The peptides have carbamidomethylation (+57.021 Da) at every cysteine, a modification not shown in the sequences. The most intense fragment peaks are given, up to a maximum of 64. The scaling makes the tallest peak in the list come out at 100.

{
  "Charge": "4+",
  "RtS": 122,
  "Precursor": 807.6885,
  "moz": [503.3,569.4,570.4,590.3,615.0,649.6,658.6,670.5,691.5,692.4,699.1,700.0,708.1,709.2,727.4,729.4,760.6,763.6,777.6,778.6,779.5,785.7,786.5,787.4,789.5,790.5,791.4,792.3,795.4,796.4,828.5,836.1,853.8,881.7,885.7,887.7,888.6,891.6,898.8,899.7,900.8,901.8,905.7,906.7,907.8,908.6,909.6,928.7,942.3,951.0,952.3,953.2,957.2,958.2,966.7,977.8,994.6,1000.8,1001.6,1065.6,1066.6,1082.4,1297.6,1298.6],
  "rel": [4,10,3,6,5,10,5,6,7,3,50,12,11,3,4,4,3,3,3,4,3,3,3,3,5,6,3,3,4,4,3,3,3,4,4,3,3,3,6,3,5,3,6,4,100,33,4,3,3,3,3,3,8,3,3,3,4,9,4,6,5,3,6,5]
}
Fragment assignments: y4 503.3, y6 +TS 691.5, y17 2+ 907.8, y18 2+ +V 957.2, y19 2+ +S 1000.8, b6 569.4, b7 +T 670.5, b8 +G 727.4, b11 +PVA 994.6, b12 +A 1065.6, b15 2+ +YSV 708.1, y8-NH3 888.6, b14-H2O 2+ 649.6, b6 isotope 570.4, y6 isotope 692.4, b12 isotope 1066.6
First choice: LDVAGITGPVAAYSVPANIGELTLTLTSE[Methyl]VNK 0.35; else something else 0.65
Observed mass: 3226.725 Da

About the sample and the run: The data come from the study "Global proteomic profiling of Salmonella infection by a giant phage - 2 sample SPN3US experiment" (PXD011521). Digest: trypsin. Spectra were acquired on LTQ Orbitrap Velos. MS2 resolution: low (0.5 m/z tolerance).